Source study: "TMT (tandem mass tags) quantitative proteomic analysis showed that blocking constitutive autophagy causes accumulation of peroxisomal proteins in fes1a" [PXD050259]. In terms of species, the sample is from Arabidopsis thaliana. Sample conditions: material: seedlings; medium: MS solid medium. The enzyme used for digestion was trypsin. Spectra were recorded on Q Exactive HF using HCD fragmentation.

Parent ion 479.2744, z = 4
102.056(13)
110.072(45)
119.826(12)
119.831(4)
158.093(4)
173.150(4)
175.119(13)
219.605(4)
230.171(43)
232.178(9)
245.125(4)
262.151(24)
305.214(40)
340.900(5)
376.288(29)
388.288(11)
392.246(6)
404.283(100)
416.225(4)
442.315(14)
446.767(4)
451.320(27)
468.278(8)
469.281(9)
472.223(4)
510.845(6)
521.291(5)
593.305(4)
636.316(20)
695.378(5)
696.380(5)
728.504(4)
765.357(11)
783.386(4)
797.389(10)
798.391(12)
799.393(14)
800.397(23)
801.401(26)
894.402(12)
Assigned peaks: {"451.320": "y1 +K[TMTpro]", "442.315": "y2 2+ +K[TMTpro]", "510.845": "y3 2+ +H", "340.900": "y3 3+", "392.246": "b1 +[TMTpro]-S", "521.291": "b2 +E", "636.316": "b3 +D", "765.357": "b4 +E", "894.402": "b5 +E", "102.056": "imm E", "110.072": "imm H", "305.214": "whole tag"}
Peptide: [TMTpro]-SEDEEHK[TMTpro]K[TMTpro]
P(correct): 99%
Modified residues: a TMTpro tag on the N-terminus, a TMTpro tag on K7 and a TMTpro tag on K8
Calculated mass: 1913.0676 Da
Mass error: +0.5 ppm
Share of listed intensity explained: 34%
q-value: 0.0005
Order taken from the database: none